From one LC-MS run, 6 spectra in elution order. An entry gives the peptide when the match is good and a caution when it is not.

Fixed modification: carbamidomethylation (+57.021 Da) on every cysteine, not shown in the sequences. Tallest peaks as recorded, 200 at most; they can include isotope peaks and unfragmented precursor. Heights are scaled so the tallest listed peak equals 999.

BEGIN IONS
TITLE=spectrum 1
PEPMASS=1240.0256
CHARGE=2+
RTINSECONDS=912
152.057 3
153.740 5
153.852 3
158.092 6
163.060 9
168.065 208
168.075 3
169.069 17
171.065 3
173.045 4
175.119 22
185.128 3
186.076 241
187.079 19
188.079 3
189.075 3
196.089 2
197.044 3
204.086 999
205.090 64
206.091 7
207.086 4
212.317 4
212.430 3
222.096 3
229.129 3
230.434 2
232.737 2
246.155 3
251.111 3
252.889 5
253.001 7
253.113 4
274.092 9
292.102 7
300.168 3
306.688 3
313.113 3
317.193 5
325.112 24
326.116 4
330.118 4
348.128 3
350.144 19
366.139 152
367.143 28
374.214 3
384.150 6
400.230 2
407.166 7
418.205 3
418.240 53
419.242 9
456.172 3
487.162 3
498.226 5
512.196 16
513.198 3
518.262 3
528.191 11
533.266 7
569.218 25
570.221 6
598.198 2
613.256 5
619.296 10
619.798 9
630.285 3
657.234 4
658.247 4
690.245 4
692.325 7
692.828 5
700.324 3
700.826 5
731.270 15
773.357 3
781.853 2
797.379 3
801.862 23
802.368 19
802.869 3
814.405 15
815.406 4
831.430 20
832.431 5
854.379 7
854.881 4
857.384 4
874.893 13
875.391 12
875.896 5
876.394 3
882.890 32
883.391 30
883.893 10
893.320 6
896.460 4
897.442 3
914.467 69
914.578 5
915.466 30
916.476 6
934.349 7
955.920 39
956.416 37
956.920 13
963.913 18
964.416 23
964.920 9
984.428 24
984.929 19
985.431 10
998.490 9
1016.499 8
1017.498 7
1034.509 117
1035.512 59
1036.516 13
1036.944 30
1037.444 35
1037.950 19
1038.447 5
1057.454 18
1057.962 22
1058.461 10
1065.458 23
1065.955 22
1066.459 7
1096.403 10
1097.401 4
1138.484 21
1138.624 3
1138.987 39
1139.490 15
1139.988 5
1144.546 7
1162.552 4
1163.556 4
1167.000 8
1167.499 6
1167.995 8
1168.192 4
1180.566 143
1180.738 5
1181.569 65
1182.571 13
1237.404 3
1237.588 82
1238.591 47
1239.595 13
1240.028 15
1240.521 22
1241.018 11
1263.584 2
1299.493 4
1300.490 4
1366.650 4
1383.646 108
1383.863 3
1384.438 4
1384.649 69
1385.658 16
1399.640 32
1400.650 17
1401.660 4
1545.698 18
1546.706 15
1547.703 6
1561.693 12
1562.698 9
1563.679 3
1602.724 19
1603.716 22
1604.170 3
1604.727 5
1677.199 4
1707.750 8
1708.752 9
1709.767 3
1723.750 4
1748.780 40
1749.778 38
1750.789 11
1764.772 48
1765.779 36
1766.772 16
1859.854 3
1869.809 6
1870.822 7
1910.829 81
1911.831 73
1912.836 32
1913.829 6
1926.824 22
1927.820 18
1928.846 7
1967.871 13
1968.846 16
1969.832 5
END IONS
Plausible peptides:
  AIN[+1647.6132]DTAAR, fairly high, 90%
Modifications: an N-glycan of composition HexNAc5Hex3Fuc1 on N3; Chemical formula: C97H163N17O57; Bond coverage: 2 of 7
Assignments: 168.065 [HexNAc-2H2O oxonium] | 169.069 [HexNAc-2H2O oxonium iso1] | 175.119 [y(1)] | 186.076 [HexNAc-H2O oxonium] | 187.079 [HexNAc-H2O oxonium iso1] | 204.086 [HexNAc oxonium] | 205.090 [HexNAc oxonium iso1] | 206.091 [HexNAc oxonium iso2] | 366.139 [HexHexNAc oxonium] | 367.143 [HexHexNAc oxonium iso1] | 400.230 [y(4)-H2O] | 418.240 [y(4)] | 419.242 [y(4) iso1] | 512.196 [HexHexNAcFuc oxonium] | 513.198 [HexHexNAcFuc oxonium iso1] | 528.191 [Hex2HexNAc oxonium] | 619.296 [Y2^2] | 619.798 [Y2^2 iso1] | 831.430 [Y0] | 832.431 [Y0 iso1] | 1034.509 [Y1] | 1035.512 [Y1 iso1] | 1036.516 [Y1 iso2] | 1180.566 [Y1+Fuc] | 1181.569 [Y1+Fuc iso1] | 1182.571 [Y1+Fuc iso2] | 1237.588 [Y2] | 1238.591 [Y2 iso1] | 1239.595 [Y2 iso2] | 1240.028 [parent^2] | 1240.521 [parent^2 iso1] | 1241.018 [parent^2 iso2] | 1383.646 [Y2+Fuc] | 1384.649 [Y2+Fuc iso1] | 1385.658 [Y2+Fuc iso2] | 1399.640 [Y3] | 1400.650 [Y3 iso1] | 1401.660 [Y3 iso2] | 1561.693 [Y4] | 1562.698 [Y4 iso1]

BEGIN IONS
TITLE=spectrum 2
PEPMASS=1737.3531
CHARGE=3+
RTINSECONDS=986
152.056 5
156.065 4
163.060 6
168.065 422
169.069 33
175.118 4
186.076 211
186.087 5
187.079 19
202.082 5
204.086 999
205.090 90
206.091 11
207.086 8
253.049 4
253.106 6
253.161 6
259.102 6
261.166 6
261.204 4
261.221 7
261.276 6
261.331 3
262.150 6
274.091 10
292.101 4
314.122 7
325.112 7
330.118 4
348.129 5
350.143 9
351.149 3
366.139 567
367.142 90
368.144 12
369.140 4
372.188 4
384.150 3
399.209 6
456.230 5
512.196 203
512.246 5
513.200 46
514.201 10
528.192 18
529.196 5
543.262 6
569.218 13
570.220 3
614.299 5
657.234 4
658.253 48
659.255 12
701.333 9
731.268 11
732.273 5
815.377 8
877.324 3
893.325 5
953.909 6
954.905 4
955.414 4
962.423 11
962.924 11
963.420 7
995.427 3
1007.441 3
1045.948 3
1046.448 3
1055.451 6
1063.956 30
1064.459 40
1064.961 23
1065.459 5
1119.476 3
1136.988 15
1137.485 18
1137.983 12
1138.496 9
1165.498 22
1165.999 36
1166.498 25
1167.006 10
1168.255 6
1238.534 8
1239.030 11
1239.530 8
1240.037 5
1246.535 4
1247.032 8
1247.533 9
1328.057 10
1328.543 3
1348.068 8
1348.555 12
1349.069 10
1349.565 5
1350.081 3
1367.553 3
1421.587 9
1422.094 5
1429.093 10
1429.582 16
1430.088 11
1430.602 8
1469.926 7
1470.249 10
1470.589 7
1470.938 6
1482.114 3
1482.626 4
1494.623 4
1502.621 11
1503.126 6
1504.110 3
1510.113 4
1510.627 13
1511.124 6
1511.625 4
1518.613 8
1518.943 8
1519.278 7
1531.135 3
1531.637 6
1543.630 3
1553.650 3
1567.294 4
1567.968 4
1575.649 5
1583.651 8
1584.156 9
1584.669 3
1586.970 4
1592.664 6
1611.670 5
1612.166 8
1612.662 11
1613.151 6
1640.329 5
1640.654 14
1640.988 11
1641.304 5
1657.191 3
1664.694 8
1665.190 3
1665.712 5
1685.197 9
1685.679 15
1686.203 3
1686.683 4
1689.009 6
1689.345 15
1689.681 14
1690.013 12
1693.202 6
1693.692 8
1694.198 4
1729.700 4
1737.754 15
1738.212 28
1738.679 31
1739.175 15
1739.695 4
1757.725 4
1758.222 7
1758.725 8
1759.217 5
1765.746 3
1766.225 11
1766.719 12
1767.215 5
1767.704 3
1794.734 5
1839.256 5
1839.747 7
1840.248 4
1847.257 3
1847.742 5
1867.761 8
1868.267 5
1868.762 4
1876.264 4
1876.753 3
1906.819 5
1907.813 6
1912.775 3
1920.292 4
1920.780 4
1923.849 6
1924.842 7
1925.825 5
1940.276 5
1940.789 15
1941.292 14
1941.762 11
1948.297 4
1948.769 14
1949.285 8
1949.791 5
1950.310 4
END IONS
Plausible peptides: not identified

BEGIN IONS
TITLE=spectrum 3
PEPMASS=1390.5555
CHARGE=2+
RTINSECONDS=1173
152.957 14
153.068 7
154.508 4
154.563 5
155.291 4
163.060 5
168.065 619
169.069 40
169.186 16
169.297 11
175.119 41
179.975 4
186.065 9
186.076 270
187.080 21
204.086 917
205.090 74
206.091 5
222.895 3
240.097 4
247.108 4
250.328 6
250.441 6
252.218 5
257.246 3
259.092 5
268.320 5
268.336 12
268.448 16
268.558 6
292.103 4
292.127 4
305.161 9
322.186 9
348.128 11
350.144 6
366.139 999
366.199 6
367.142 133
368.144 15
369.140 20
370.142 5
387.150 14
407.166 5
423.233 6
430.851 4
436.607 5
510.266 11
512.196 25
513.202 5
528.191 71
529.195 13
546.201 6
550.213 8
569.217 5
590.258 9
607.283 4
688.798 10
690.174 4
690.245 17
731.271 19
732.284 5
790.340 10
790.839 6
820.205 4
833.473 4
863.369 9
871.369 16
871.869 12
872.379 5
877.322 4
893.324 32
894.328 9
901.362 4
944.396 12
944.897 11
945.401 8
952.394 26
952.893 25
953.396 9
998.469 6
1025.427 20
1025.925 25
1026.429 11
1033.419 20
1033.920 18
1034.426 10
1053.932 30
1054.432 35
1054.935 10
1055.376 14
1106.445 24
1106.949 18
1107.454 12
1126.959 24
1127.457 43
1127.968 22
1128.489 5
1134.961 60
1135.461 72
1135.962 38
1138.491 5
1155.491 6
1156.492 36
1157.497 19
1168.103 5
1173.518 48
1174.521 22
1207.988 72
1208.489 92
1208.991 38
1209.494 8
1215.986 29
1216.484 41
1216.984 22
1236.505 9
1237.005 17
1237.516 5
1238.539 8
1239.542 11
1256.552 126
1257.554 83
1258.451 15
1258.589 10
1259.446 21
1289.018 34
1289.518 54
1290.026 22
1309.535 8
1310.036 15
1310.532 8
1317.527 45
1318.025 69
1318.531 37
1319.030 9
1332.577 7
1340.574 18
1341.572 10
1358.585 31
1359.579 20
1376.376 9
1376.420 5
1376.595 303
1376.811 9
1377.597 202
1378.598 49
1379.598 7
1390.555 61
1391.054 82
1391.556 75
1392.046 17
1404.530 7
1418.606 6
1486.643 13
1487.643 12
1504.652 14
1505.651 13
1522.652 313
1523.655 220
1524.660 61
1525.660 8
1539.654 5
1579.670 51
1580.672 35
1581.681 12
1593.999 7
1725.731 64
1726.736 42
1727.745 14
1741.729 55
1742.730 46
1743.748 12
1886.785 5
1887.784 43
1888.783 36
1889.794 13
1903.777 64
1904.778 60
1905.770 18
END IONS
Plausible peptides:
  EEQYN[+1606.5867]STFR, fairly high, 90%
Modifications: an N-glycan of composition HexNAc4Hex4Fuc1 on N5; Chemical formula: C112H174N18O63; Bond coverage: 3 of 8
Assignments: 168.065 [HexNAc-2H2O oxonium] | 169.069 [HexNAc-2H2O oxonium iso1] | 175.119 [y(1)] | 186.076 [HexNAc-H2O oxonium] | 187.080 [HexNAc-H2O oxonium iso1] | 204.086 [HexNAc oxonium] | 205.090 [HexNAc oxonium iso1] | 206.091 [HexNAc oxonium iso2] | 292.127 [internal-QY] | 366.139 [HexHexNAc oxonium] | 367.142 [HexHexNAc oxonium iso1] | 368.144 [HexHexNAc oxonium iso2] | 369.140 [b(3)-H2O] | 370.142 [b(3)-H2O iso1] | 387.150 [b(3)] | 510.266 [y(4)] | 512.196 [HexHexNAcFuc oxonium] | 513.202 [HexHexNAcFuc oxonium iso1] | 528.191 [Hex2HexNAc oxonium] | 529.195 [Hex2HexNAc oxonium iso1] | 871.369 [Y3^2] | 871.869 [Y3^2 iso1] | 952.394 [Y4^2] | 952.893 [Y4^2 iso1] | 953.396 [Y4^2 iso2] | 1033.419 [Y5^2] | 1033.920 [Y5^2 iso1] | 1034.426 [Y5^2 iso2] | 1173.518 [Y0] | 1174.521 [Y0 iso1] | 1376.595 [Y1] | 1377.597 [Y1 iso1] | 1378.598 [Y1 iso2] | 1379.598 [Y1 iso3] | 1390.555 [parent^2] | 1391.054 [parent^2 iso1] | 1391.556 [parent^2 iso2] | 1392.046 [parent^2 iso3] | 1522.652 [Y1+Fuc] | 1523.655 [Y1+Fuc iso1] | 1524.660 [Y1+Fuc iso2] | 1525.660 [Y1+Fuc iso3] | 1579.670 [Y2] | 1580.672 [Y2 iso1] | 1581.681 [Y2 iso2] | 1725.731 [Y2+Fuc] | 1726.736 [Y2+Fuc iso1] | 1727.745 [Y2+Fuc iso2] | 1741.729 [Y3] | 1742.730 [Y3 iso1] | 1743.748 [Y3 iso2] | 1903.777 [Y4] | 1904.778 [Y4 iso1] | 1905.770 [Y4 iso2]

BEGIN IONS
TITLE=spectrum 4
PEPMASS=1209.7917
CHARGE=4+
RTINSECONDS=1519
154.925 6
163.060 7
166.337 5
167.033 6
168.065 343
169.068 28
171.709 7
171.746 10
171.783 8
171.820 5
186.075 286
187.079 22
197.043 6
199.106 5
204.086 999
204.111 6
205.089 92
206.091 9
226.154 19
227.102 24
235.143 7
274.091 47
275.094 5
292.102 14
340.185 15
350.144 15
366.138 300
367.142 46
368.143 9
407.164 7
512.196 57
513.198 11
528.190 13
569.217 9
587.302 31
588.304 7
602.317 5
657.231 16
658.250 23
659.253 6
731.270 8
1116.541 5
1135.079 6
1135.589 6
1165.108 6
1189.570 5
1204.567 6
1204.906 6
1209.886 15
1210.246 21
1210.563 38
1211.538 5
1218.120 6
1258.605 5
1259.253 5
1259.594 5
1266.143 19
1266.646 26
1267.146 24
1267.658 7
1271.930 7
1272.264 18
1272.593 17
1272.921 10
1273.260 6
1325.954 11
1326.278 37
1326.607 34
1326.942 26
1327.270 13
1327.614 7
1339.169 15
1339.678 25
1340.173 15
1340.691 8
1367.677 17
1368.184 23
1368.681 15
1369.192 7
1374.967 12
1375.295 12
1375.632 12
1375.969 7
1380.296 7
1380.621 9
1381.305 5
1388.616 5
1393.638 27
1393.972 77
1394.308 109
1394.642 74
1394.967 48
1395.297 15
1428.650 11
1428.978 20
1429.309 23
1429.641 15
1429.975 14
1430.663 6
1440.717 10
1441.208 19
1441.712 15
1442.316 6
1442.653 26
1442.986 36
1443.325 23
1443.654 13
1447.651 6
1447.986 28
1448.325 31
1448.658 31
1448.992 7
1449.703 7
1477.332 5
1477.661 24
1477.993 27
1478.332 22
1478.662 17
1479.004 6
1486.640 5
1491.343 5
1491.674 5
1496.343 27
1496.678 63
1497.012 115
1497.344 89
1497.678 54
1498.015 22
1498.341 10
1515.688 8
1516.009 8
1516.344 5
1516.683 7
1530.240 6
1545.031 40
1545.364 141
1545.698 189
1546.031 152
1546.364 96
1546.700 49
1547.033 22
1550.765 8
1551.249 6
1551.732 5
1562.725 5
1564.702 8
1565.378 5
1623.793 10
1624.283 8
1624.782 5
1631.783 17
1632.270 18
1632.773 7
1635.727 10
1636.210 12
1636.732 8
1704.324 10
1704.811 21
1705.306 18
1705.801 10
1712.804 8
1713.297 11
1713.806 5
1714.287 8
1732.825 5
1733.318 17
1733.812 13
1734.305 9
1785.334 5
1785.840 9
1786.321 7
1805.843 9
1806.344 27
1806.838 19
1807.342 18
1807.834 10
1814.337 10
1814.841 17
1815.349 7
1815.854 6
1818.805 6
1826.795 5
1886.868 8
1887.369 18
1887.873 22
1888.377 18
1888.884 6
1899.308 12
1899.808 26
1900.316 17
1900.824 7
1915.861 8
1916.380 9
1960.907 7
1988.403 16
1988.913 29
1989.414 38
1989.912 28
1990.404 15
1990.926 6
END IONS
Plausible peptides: not identified

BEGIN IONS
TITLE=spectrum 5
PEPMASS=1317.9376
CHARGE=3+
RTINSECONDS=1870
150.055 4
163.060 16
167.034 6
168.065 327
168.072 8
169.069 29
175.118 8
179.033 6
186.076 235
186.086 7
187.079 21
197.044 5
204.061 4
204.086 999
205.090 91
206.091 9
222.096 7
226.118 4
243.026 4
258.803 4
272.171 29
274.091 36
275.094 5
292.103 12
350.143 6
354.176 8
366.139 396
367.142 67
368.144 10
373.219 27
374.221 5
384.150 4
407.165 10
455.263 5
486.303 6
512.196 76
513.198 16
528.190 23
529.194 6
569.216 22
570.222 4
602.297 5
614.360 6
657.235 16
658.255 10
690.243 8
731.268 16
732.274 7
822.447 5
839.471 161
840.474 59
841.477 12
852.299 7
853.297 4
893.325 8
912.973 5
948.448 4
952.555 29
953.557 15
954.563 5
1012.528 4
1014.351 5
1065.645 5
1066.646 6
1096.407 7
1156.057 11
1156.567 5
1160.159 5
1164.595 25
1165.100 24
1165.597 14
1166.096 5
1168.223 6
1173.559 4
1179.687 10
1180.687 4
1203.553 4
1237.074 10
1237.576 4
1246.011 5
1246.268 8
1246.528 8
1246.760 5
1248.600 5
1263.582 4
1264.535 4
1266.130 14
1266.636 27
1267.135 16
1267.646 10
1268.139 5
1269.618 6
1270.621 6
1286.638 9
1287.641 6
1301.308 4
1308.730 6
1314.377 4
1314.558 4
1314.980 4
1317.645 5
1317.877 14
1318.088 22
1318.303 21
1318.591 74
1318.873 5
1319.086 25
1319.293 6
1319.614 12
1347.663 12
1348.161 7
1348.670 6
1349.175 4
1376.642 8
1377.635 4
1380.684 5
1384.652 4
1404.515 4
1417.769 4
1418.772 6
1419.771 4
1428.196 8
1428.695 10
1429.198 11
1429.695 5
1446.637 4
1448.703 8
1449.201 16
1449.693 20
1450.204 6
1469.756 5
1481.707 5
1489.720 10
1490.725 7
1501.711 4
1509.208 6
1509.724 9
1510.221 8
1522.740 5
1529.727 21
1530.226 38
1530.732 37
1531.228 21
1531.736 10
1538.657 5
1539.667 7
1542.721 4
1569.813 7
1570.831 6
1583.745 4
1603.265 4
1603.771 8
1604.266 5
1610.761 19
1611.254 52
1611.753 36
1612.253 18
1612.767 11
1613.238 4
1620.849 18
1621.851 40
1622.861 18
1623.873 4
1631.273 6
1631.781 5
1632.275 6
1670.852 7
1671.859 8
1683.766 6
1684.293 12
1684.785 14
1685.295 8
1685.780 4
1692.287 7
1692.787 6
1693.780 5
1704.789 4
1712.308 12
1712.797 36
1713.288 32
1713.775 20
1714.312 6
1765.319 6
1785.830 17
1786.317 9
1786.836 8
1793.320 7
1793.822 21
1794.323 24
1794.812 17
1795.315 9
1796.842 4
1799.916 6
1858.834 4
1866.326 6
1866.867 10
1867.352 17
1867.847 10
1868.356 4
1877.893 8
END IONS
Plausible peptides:
  VINQTTCENLLPQQITPR plus an N-glycan near 1826 Da; its composition is open, taking the precursor as the M+1 isotope peak, fairly high, 90%
Assignments: 168.065 [HexNAc-2H2O oxonium] | 169.069 [HexNAc-2H2O oxonium iso1] | 186.076 [HexNAc-H2O oxonium] | 187.079 [HexNAc-H2O oxonium iso1] | 204.086 [HexNAc oxonium] | 205.090 [HexNAc oxonium iso1] | 206.091 [HexNAc oxonium iso2] | 226.118 [internal-PQ] | 272.171 [y(2)] | 354.176 [internal-PQQ] | 366.139 [HexHexNAc oxonium] | 367.142 [HexHexNAc oxonium iso1] | 368.144 [HexHexNAc oxonium iso2] | 373.219 [y(3)] | 374.221 [y(3) iso1] | 528.190 [Hex2HexNAc oxonium] | 529.194 [Hex2HexNAc oxonium iso1] | 839.471 [y(7)] | 840.474 [y(7) iso1] | 841.477 [y(7) iso2] | 952.555 [y(8)] | 953.557 [y(8) iso1] | 954.563 [y(8) iso2] | 1164.595 [Y1^2] | 1165.100 [Y1^2 iso1] | 1165.597 [Y1^2 iso2] | 1166.096 [Y1^2 iso3] | 1266.130 [Y2^2] | 1266.636 [Y2^2 iso1] | 1267.135 [Y2^2 iso2] | 1267.646 [Y2^2 iso3]

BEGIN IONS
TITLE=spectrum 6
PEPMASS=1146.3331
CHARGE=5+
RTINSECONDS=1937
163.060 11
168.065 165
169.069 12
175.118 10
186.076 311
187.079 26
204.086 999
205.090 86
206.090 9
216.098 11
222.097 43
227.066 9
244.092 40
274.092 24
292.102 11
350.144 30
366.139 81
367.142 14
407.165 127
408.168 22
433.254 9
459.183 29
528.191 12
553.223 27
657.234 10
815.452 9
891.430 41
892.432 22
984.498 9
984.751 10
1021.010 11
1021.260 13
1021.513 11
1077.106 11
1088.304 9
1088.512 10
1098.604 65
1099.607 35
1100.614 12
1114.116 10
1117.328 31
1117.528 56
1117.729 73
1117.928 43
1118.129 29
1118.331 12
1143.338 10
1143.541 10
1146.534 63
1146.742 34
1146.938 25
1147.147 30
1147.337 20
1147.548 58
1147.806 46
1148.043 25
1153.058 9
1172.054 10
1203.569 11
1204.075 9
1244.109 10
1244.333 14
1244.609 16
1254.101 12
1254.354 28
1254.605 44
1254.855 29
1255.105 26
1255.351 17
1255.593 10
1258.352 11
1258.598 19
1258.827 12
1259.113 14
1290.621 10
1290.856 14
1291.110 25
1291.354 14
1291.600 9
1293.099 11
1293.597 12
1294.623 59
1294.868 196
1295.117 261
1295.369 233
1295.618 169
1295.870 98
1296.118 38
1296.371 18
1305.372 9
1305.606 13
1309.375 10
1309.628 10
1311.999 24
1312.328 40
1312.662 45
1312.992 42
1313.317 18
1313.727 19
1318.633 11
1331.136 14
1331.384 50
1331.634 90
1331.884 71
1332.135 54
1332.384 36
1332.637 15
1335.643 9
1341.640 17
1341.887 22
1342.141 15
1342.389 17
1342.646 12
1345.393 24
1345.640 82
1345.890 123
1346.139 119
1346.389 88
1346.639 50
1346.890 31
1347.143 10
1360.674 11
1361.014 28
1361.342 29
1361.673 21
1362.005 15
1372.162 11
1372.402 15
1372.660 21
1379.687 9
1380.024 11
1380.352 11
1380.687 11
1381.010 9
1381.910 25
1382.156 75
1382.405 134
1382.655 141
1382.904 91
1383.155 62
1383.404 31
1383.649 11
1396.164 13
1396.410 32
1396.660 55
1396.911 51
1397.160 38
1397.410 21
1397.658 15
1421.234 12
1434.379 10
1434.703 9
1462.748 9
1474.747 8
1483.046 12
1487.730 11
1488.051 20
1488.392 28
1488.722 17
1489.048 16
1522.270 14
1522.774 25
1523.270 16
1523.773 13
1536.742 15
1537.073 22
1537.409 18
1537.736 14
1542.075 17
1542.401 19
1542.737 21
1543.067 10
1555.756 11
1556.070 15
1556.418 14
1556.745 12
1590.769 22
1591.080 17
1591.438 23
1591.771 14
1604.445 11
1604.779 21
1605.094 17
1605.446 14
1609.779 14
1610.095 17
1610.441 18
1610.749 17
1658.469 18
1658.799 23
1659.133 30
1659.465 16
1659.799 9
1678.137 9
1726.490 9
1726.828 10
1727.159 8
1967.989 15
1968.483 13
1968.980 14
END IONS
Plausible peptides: not identified

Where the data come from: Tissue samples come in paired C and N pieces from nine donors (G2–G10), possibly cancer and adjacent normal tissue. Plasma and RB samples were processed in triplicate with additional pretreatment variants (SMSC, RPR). Digest: trypsin. Fragmentation = HCD.